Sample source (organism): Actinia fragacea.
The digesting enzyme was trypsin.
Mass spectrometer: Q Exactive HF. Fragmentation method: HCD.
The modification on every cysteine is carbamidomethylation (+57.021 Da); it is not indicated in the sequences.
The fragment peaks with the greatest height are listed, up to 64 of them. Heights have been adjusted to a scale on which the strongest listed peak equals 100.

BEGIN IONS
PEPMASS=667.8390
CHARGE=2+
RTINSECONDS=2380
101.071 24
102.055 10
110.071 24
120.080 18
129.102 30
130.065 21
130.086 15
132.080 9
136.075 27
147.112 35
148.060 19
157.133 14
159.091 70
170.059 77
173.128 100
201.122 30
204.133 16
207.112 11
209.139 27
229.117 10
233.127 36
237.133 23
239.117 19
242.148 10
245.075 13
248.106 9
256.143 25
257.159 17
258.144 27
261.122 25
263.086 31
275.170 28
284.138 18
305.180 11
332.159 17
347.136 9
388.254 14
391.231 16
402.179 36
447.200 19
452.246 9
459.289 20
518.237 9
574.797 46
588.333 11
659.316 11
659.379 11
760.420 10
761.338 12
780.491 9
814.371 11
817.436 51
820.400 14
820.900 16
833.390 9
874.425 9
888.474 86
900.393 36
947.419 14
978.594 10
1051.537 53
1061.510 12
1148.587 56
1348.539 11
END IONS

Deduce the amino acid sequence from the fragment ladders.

For precursor m/z 667.8390 and charge 2+: neutral mass 1333.663 Da.

y series, reading in from the C-terminus, initial value water plus a proton (19.018):
y1 147.112: +128.094 = K
y2 275.170: +128.058 = Q
y3 388.254: +113.084 = L/I
y4 459.289: +71.035 = A
y5 588.333: +129.044 = E
y7 760.420: +172.087 = a gap, perhaps A + T
y8 817.436: +57.016 = G
y9 888.474: +71.038 = A
y10 1051.537: +163.063 = Y
y11 1148.587: +97.050 = P
Last y ion to MH+: 186.08 = W

b ladder, read from the N-terminal end, beginning with a proton (1.007):
b2 284.138: +283.131 = a gap, perhaps P + W
b3 447.200: +163.062 = Y
b4 518.237: +71.037 = A
b ion 947.419: +429.182 = an unresolved gap
Delta mass, final b ion to full peptide (MH+ minus water): 369.24 = an unresolved gap

Partial sequence: WPYAG{172.087}EALQK. Leu and Ile weigh the same, so both are written L.

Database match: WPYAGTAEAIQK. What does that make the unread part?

172.087 = TA (calculated 172.085)
Whole peptide: calculated 1333.667 Da, measured 1333.663.

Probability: 0.99
What each peak is: [(888.47, "y9+"), (159.09, "Imm-W"), (1148.59, "y11+"), (1051.54, "y10+"), (817.44, "y8+"), (574.80, "y11++"), (233.13, "internal PY-CO"), (147.11, "y1+"), (129.10, "y1-H2O+"), (275.17, "y2+"), (258.14, "y2-NH3+"), (136.08, "Imm-Y"), (261.12, "internal PY"), (256.14, "a2+"), (101.07, "Imm-Q"), (459.29, "y4+"), (447.20, "b3+"), (284.14, "b2+"), (332.16, "internal PYA"), (257.16, "y2-H2O+"), (130.09, "y1-NH3+"), (947.42, "b9+"), (388.25, "y3+"), (588.33, "y5+"), (102.06, "Imm-E"), (760.42, "y7+"), (242.15, "internal IQ"), (518.24, "b4+")]